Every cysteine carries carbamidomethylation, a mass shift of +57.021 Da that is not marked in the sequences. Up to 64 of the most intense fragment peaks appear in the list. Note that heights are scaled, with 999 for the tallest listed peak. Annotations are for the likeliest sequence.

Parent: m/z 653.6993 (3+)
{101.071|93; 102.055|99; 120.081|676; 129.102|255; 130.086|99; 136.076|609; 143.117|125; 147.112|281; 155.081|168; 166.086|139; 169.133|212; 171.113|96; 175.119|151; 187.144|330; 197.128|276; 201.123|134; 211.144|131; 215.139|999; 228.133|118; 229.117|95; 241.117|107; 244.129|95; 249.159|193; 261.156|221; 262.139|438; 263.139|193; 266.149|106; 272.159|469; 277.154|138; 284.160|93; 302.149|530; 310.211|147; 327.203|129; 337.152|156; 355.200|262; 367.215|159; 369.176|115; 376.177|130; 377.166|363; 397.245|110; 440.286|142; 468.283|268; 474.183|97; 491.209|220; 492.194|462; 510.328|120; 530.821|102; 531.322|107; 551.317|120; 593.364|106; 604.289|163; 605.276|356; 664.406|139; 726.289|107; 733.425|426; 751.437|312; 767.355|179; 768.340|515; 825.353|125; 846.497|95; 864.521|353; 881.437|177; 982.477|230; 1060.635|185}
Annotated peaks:
129.102  y1-H2O
130.086  y1-NH3
136.076  Imm-Y
143.117  int GL-CO
147.112  y1
169.133  int PV-CO
171.113  int GL
187.144  int LT-CO
197.128  int PV
201.123  int SL
211.144  b2
215.139  int LT
229.117  int LD
244.129  y2-H2O
249.159  int LY-CO
262.139  y2
266.149  int PVS-H2O
277.154  int LY
284.160  int PVS
310.211  int LPV
327.203  a4
355.200  b4
377.166  y3
397.245  int LPVS
440.286  a5
468.283  b5
474.183  y4-H2O
492.194  y4
510.328  int PVSLL
551.317  int PSGLPV
605.276  y5
664.406  b7
733.425  b8-H2O
751.437  b8
768.340  y6
846.497  b9-H2O
864.521  b9
881.437  y7
982.477  y8
1060.635  b11-H2O
Candidates, best first:
1. LPSGLPVSLLTLYLDN[Deamidated]N[Deamidated]K (confidence 90%)
Modifications: deamidation on N16 and deamidation on N17 | Calculated monoisotopic mass: 1958.0612 Da | Error: +7.6 ppm | Matched intensity: 68% | Bond coverage: 14 of 17 | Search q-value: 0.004 | Source protein: Lumican (LUM, P51884)

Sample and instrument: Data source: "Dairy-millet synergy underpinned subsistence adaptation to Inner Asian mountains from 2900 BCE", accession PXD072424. The sample was prepared from Homo sapiens. The sample: material: dental calculus; extract: EDTA demineralization, FASP tryptic digest. Protease used: trypsin. Acquisition was done on Q Exactive HF.